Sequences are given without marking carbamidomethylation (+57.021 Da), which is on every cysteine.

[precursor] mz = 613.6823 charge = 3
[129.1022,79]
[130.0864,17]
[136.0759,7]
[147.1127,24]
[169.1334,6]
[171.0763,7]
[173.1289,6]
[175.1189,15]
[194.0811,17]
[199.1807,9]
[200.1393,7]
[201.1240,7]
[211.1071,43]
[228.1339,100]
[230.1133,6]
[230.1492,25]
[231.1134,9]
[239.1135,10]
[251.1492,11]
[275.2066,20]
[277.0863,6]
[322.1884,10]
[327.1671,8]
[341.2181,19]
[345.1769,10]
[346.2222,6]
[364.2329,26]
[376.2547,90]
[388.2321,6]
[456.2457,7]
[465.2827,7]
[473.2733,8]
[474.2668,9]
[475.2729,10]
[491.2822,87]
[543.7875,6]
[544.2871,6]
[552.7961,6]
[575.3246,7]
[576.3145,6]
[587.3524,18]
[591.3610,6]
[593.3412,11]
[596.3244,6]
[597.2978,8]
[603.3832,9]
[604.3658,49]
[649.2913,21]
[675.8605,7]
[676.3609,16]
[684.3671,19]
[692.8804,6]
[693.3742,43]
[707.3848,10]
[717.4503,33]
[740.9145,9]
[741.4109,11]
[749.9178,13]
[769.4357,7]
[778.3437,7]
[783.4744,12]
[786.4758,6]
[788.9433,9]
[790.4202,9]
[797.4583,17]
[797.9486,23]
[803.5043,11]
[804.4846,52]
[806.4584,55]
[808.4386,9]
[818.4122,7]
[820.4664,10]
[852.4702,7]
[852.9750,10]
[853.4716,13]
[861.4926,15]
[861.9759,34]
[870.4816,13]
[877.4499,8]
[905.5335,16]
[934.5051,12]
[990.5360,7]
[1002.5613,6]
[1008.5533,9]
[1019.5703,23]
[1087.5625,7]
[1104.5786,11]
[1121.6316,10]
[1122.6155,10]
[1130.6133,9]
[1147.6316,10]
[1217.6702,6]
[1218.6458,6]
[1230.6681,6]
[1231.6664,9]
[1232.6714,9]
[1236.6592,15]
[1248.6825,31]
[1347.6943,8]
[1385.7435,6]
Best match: VQLLHTQNTSLIN[+0.9840]TKK [high]
Elemental formula: C80H139N23O26
Share of listed intensity explained: 73%
Bond coverage: 15 of 15
Neutral mass: 1838.025 Da
Residues whose order the peaks leave open: none
Matched peaks: 228.13 b2, 376.25 y3, 491.28 y4, 129.10 y1-18, 806.46 y14(2+), 804.48 y7, 604.37 y5, 693.37 y12(2+), 211.11 b2-17, 861.98 y15-17(2+), 717.45 y6, 1248.68 y11, 364.23 LLH internal, 230.15 TK internal, 147.11 y1, 1019.57 y9, 797.95 y14-17(2+), 275.21 y2, 684.37 y12-18(2+), 341.22 b3, 130.09 y1-17, 797.46 y14-18(2+), 905.53 y8, 861.49 y15-18(2+), 870.48 y15(2+), 749.92 y13(2+), 934.51 b8, 1104.58 b10-18, 251.15 LH internal, 741.41 y13-17(2+), 345.18 N[+0.9840]TK internal, 1147.63 y10, 239.11 HT internal, 820.47 b7, 1232.67 y11-17 13C, 1231.67 y11-17, 740.91 y13-18(2+), 1130.61 y10-17, 473.27 y4-18, 327.17 N[+0.9840]TK-18 internal, 465.28 LLHT internal, 201.12 SL internal, 200.14 a2, 1385.74 y12, 1218.65 b11-17, 591.36 b5, 230.11 TQ internal, 552.80 b10-18(2+), 173.13 SL-28 internal, 786.48 y7-18, 1230.67 y11-18, 1217.67 b11-18, 1002.56 y9-17

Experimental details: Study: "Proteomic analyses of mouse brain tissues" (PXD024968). organism=Mus musculus. Protease for the digest: trypsin. These are HCD spectra acquired on Q Exactive HF.